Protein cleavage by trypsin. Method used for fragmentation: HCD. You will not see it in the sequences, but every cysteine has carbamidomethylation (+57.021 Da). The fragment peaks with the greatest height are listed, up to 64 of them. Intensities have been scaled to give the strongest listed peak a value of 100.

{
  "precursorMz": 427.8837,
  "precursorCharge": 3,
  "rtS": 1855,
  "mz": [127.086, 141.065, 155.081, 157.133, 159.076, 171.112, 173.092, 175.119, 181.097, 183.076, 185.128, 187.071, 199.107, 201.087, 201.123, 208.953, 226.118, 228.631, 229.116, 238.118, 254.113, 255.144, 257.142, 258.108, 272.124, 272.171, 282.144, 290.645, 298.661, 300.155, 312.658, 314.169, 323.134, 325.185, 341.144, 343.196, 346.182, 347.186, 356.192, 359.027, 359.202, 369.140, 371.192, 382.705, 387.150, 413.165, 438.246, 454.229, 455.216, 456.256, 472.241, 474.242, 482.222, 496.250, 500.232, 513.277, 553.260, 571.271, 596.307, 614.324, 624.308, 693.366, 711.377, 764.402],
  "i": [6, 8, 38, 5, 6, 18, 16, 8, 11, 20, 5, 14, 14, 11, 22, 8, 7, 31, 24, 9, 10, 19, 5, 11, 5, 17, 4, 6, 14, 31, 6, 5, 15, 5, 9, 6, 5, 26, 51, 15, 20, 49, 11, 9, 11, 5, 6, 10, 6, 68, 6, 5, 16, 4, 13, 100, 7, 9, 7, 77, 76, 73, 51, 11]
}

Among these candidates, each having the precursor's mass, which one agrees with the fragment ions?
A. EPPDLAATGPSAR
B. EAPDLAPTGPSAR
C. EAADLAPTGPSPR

Selected: C, EAADLAPTGPSPR. Number of matched b and y ions: 1 for A, 3 for B and 15 for C.

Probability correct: 99%
Identified fragments:
127.086,int(GP-CO)
141.065,int(TG-H2O)
155.081,int(GP)
157.133,int(LA-CO)
159.076,int(TG)
171.112,int(PT-CO)
173.092,a2
175.119,y1
181.097,int(PT-H2O)
183.076,b2-H2O
185.128,int(LA)
187.071,int(AD)
199.107,int(PT)
201.087,b2
201.123,int(DL-CO)
228.631,y4^2
229.116,int(DL)
254.113,b3-H2O
255.144,y2-NH3
257.142,y5^2
258.108,int(AAD)
272.124,b3
272.171,y2
282.144,int(PSP)
298.661,y6-H2O^2
300.155,int(ADL)
347.186,y7-H2O^2
356.192,y7^2
359.202,y3
369.140,b4-H2O
371.192,int(AADL)
382.705,y8-H2O^2
387.150,b4
438.246,y4-H2O
456.256,y4
472.241,a5
482.222,b5-H2O
496.250,y5-NH3
500.232,b5
513.277,y5
553.260,b6-H2O
571.271,b6
614.324,y6
693.366,y7-H2O
711.377,y7
764.402,y8-H2O